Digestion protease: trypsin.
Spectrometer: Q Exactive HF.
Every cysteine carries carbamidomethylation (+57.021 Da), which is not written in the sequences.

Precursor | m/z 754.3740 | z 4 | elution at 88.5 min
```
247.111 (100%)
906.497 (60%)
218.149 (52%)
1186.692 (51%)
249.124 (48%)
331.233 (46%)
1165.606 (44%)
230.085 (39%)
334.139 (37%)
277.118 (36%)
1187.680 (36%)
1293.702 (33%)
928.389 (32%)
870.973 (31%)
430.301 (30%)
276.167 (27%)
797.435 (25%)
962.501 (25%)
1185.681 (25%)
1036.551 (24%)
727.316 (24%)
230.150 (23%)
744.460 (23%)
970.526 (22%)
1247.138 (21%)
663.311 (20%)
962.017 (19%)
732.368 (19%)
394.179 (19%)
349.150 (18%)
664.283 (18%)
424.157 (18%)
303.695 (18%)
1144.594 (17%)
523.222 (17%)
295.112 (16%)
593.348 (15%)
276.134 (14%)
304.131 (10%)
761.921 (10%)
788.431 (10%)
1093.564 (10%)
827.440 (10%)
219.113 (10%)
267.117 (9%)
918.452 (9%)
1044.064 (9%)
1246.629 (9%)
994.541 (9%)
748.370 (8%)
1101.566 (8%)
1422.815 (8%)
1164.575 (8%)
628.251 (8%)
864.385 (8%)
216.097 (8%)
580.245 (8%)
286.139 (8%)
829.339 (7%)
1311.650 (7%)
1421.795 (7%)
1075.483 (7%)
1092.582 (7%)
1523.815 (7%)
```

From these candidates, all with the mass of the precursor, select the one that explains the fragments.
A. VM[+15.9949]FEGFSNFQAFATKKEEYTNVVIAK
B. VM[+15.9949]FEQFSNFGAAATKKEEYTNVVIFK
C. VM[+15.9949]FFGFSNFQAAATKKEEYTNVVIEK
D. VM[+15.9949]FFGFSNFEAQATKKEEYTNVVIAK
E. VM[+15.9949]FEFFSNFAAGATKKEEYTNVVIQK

Select A (VM[+15.9949]FEGFSNFQAFATKKEEYTNVVIAK).

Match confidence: good, 90%
Interpreted peaks:
216.097 int TN
218.149 y(2)
219.113 a(2)
230.150 int TK
247.111 b(2)
249.124 int FE-CO
267.117 int M[+15.9949]F-CO
276.134 int FQ
277.118 int FE
295.112 int M[+15.9949]F
331.233 y(3)
334.139 int FEG
349.150 int FSN
394.179 b(3)
430.301 y(4)
523.222 b(4)
580.245 b(5)
663.311 b(6)-CH4SO
727.316 b(6)
744.460 y(7)
761.921 y(13)²⁺
788.431 y(14)-H2O²⁺
797.435 y(14)²⁺
864.385 b(8)-CH4SO
870.973 y(15)²⁺
906.497 y(16)²⁺
928.389 b(8)
962.017 y(17)-NH3²⁺
970.526 y(17)²⁺
1036.551 y(9)
1044.064 y(18)²⁺
1092.582 y(19)-NH3²⁺
1144.594 y(20)²⁺
1165.606 y(10)
1246.629 y(22)²⁺
1247.138 y(22)²⁺ isotope
1293.702 y(11)
1421.795 y(12)